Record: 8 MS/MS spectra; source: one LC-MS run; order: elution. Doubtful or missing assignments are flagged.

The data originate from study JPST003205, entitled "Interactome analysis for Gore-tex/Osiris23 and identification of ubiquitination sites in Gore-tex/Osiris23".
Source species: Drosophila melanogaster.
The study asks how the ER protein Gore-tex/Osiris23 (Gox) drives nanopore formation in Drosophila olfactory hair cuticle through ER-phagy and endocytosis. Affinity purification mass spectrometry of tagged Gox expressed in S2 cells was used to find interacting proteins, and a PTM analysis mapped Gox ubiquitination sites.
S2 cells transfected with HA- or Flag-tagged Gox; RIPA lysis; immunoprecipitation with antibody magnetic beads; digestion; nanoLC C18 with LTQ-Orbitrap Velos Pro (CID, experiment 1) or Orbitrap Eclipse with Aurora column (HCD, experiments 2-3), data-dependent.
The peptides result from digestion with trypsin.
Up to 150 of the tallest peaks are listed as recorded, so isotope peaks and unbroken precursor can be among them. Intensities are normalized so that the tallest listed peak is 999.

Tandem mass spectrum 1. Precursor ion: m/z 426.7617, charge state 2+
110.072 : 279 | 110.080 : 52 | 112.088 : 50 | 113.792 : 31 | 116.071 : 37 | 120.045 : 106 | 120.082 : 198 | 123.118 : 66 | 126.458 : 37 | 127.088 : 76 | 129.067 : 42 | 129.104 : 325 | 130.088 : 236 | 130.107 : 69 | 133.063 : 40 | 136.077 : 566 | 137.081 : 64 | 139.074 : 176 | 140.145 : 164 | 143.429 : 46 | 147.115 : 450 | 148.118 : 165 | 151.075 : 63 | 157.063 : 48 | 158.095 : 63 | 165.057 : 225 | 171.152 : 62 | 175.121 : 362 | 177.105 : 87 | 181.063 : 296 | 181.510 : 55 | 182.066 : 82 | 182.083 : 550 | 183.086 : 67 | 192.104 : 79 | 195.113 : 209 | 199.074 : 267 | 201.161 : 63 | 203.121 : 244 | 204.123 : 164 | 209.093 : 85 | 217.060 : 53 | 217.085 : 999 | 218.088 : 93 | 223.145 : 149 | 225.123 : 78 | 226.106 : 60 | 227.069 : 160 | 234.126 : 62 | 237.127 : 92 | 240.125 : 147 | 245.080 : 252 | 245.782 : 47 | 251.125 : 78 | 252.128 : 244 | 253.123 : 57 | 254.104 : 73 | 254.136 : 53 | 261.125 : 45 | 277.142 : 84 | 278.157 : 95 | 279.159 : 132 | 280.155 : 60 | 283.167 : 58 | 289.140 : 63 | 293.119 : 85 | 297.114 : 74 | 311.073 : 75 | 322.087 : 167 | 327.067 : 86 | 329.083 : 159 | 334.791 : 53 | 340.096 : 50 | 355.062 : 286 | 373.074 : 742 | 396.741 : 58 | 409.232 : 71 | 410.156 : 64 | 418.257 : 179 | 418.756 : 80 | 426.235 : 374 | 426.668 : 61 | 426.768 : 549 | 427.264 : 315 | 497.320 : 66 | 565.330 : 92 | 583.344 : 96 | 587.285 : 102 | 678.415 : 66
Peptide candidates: no confident match

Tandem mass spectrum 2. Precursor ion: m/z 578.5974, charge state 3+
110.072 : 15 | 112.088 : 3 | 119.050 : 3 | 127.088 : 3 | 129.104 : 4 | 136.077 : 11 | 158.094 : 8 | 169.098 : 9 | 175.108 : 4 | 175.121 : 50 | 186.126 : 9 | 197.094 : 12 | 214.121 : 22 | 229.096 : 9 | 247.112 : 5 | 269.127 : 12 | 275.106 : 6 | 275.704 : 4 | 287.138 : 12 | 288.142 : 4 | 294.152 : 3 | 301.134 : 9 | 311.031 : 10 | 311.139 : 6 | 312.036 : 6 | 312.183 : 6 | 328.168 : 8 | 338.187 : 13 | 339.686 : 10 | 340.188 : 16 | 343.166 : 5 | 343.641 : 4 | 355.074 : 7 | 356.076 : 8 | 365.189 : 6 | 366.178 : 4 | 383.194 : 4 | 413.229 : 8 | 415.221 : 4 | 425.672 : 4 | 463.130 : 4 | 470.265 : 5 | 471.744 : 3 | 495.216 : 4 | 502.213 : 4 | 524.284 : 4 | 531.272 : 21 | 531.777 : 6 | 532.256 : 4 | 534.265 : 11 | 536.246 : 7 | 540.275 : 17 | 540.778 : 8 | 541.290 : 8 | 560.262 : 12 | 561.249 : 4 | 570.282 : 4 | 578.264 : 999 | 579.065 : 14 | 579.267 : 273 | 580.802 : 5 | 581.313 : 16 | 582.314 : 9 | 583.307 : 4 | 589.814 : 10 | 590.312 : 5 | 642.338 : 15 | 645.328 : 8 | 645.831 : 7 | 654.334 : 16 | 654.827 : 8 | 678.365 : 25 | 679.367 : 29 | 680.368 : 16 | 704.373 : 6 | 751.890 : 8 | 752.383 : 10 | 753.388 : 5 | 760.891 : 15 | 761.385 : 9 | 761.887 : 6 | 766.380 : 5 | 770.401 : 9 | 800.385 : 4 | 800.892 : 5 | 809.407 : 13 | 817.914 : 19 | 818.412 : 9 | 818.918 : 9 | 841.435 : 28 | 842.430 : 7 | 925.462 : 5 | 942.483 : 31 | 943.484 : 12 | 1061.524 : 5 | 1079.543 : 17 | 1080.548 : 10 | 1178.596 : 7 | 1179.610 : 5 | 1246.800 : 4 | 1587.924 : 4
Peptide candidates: no confident match

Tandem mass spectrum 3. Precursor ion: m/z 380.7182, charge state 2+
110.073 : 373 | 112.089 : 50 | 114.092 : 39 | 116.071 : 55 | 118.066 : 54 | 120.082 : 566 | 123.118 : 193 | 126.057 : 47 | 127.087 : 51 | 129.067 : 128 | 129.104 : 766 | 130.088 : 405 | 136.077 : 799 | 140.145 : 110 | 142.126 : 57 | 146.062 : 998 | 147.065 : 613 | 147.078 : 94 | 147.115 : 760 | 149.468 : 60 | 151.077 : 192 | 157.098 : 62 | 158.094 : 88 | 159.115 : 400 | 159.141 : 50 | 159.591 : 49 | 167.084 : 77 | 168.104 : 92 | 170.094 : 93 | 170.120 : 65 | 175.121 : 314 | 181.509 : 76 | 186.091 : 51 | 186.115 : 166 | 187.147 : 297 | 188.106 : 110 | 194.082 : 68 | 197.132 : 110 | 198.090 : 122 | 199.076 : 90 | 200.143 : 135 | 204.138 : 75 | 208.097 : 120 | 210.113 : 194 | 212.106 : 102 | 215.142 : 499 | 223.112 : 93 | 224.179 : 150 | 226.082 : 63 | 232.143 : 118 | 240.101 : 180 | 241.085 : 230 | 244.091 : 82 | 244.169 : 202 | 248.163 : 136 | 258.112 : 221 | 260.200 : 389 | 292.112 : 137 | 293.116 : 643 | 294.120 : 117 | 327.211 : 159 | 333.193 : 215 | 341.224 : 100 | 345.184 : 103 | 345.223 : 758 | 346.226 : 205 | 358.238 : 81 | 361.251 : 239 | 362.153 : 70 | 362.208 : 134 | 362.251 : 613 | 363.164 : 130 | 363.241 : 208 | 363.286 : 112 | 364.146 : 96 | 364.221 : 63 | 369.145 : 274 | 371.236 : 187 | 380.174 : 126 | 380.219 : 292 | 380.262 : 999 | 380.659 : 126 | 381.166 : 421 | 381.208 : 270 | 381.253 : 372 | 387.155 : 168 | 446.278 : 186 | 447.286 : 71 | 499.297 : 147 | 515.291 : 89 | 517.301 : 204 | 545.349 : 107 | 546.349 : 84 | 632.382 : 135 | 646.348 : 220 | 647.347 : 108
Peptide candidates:
- QSVLTGR (0.90)
Identified fragments:
112.089  R-NH3 immonium
158.094  y1-NH3
175.121  y1
188.106  a2
198.090  b2-H2O
199.076  b2-NH3
232.143  y2
333.193  y3
446.278  y4
545.349  y5
632.382  y6

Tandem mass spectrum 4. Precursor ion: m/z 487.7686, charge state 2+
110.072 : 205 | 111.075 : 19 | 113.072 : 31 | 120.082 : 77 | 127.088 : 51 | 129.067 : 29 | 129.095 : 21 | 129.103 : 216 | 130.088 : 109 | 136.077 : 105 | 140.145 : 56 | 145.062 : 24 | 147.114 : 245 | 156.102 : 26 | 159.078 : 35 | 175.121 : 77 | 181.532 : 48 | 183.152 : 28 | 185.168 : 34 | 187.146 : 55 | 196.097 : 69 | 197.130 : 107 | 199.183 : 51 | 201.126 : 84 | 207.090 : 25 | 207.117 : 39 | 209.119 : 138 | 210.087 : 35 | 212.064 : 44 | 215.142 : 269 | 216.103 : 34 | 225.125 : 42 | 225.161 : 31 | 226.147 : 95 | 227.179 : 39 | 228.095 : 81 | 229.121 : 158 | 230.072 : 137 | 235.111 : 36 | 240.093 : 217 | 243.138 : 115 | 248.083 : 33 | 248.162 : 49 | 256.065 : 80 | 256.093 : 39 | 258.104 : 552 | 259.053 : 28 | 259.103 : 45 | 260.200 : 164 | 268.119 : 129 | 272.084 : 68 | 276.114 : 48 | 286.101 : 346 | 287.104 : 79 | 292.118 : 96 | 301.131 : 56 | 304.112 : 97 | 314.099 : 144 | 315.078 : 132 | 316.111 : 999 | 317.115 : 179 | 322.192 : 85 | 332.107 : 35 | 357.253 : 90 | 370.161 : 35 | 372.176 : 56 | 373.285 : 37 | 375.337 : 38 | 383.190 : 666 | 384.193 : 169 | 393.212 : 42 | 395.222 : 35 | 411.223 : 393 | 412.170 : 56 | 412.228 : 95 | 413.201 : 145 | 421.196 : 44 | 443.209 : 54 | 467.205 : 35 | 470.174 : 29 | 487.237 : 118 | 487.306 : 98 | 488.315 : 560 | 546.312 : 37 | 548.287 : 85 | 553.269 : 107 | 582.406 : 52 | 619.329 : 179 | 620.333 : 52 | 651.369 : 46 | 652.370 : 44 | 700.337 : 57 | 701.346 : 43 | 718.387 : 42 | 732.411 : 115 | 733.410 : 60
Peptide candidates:
- ELIAHYTK (0.95)
Identified fragments:
110.072  H immonium
111.075  H immonium M+1
129.103  y1-H2O
130.088  y1-NH3
136.077  Y immonium
147.114  y1
215.142  a2
225.125  b2-H2O
243.138  b2
248.162  y2
322.192  internal IAH
393.212  y3-H2O
411.223  y3
412.228  y3 M+1
546.312  b5-H2O
548.287  y4
619.329  y5
620.333  y5 M+1
732.411  y6
733.410  y6 M+1

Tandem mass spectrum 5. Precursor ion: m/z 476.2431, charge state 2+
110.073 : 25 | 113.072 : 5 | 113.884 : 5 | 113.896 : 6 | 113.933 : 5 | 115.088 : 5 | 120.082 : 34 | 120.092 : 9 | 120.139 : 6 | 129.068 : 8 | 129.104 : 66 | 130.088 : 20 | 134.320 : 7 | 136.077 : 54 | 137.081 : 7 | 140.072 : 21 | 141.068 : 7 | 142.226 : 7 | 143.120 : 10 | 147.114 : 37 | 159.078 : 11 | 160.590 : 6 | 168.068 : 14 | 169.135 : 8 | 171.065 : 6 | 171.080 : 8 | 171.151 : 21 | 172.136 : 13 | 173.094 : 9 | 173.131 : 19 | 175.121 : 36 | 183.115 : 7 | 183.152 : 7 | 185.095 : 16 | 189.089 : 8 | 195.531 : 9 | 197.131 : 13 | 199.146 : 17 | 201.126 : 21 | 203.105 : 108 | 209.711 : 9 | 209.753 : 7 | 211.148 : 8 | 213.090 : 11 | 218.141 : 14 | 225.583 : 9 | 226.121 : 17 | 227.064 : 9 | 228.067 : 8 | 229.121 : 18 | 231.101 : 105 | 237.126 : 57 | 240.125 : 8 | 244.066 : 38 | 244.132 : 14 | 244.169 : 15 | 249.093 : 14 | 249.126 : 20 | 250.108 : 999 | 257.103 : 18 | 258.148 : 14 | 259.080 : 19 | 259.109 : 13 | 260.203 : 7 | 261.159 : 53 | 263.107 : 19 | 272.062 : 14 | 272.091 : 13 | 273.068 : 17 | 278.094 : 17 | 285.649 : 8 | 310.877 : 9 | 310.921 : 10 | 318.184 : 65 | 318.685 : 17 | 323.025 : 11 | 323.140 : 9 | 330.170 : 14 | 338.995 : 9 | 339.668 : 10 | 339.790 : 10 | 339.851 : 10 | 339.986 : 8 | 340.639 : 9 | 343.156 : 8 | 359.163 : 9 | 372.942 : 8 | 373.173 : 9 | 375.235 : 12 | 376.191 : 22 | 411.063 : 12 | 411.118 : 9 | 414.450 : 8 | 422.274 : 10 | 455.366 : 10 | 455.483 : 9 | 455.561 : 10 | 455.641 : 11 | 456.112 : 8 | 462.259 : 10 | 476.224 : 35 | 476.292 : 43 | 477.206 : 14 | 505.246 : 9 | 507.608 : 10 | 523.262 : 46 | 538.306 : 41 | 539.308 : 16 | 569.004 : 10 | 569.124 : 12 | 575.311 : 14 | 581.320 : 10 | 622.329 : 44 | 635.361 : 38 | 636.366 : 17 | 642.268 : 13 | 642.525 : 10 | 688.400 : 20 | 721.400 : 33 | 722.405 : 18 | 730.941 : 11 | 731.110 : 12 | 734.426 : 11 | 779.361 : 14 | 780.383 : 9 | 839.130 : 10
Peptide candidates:
- TEVVFDNK (0.55)
Identified fragments:
120.082  F immonium
129.104  y1-H2O
130.088  y1-NH3
147.114  y1
203.105  a2
213.090  b2-H2O
231.101  b2
244.132  y2-NH3
261.159  y2
330.170  b3
359.163  y3-NH3
376.191  y3
505.246  y4-H2O
523.262  y4
622.329  y5
721.400  y6
722.405  y6 M+1

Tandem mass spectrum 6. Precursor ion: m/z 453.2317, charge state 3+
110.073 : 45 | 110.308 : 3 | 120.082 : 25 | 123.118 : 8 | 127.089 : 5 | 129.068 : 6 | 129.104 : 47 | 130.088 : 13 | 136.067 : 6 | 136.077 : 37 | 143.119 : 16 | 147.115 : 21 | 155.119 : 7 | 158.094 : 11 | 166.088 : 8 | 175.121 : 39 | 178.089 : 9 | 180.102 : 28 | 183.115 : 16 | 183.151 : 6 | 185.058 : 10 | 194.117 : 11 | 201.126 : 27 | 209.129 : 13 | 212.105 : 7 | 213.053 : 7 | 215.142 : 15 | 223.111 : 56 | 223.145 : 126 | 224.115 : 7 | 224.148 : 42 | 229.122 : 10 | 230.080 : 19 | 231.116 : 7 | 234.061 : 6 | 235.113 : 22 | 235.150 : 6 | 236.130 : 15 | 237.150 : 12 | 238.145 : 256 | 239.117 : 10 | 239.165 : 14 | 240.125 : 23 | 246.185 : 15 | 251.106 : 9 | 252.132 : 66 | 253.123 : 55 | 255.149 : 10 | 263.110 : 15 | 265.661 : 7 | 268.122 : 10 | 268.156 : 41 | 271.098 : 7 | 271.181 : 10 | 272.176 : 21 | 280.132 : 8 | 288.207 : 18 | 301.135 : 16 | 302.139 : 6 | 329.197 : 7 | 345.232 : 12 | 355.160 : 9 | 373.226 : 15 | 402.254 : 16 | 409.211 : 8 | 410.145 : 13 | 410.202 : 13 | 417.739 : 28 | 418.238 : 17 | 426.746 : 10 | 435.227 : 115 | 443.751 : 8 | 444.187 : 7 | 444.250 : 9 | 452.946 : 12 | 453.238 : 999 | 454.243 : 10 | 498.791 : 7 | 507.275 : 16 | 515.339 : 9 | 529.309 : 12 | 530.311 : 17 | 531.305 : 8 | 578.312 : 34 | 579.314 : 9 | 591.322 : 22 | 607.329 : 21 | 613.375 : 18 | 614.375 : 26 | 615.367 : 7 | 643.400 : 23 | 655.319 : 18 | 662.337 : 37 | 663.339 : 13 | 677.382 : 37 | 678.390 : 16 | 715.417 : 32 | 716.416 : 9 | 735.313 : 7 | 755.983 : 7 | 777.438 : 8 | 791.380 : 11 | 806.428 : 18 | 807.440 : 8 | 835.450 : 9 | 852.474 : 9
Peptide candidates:
- DNLYHTQLTPR (0.65)
Identified fragments:
110.073  H immonium
136.077  Y immonium
158.094  y1-NH3
175.121  y1
213.053  b2-NH3
230.080  b2
235.150  y4-NH3(2+)
255.149  y2-NH3
272.176  y2
373.226  y3
417.739  y7-H2O(2+)
418.238  y7-H2O(2+) M+1
426.746  y7(2+)
453.238  prec(3+)
614.375  y5
715.417  y6
716.416  y6 M+1
835.450  y7-NH3
852.474  y7

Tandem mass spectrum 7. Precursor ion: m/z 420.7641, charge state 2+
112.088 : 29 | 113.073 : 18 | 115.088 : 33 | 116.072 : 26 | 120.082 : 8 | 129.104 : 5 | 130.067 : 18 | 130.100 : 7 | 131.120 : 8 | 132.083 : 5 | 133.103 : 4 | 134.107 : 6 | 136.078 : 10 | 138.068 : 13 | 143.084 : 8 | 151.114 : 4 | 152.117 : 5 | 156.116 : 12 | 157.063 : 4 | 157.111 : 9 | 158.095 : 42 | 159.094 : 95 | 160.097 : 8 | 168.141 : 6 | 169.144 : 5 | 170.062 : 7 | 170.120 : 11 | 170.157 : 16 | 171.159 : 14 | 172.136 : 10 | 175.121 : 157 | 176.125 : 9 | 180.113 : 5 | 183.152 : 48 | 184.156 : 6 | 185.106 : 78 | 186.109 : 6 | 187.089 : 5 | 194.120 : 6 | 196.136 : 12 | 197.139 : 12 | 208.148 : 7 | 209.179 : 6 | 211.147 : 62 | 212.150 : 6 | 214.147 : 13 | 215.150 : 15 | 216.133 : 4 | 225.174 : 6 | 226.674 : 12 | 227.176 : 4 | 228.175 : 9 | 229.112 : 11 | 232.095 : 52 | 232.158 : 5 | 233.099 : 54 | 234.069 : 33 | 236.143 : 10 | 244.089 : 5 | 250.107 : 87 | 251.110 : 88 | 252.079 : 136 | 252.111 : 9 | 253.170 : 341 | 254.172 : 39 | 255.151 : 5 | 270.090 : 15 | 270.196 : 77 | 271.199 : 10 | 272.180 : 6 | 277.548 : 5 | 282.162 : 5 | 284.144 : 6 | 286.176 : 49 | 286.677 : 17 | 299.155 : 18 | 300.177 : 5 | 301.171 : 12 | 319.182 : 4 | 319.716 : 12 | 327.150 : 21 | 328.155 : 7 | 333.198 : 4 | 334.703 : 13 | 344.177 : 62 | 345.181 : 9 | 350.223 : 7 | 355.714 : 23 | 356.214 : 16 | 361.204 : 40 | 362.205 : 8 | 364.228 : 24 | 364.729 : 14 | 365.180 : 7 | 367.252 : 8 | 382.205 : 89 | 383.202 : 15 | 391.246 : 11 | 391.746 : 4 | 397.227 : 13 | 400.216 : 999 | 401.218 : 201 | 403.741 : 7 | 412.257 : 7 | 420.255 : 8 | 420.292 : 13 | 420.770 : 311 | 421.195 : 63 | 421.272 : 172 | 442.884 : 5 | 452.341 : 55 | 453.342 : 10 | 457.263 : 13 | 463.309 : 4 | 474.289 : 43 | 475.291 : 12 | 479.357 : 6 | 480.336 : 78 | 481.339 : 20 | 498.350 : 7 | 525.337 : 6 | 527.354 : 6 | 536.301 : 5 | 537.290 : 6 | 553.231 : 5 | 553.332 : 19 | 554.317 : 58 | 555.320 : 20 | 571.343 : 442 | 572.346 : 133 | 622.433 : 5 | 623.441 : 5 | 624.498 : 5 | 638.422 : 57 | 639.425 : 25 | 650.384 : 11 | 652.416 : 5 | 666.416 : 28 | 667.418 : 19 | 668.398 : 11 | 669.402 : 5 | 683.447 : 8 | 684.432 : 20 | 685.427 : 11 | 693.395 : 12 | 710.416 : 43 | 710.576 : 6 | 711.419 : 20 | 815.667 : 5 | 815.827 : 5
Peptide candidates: unassigned

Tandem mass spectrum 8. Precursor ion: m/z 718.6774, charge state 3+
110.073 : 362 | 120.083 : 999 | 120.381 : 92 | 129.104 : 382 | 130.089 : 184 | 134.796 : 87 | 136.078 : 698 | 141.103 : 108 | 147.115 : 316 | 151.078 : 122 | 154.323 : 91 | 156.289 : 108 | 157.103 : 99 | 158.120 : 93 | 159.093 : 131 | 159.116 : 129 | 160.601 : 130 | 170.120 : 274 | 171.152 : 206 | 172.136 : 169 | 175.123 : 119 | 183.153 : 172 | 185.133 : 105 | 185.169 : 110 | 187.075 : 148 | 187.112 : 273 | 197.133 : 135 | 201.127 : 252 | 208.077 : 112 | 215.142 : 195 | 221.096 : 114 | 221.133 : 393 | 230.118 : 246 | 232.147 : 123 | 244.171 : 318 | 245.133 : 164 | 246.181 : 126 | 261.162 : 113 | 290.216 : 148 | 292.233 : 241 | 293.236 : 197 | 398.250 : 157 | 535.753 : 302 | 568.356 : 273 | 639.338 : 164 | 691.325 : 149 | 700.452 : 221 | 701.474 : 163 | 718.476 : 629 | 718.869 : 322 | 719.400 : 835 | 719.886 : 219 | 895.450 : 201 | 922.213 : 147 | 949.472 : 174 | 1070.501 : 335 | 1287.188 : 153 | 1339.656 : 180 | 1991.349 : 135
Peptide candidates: none found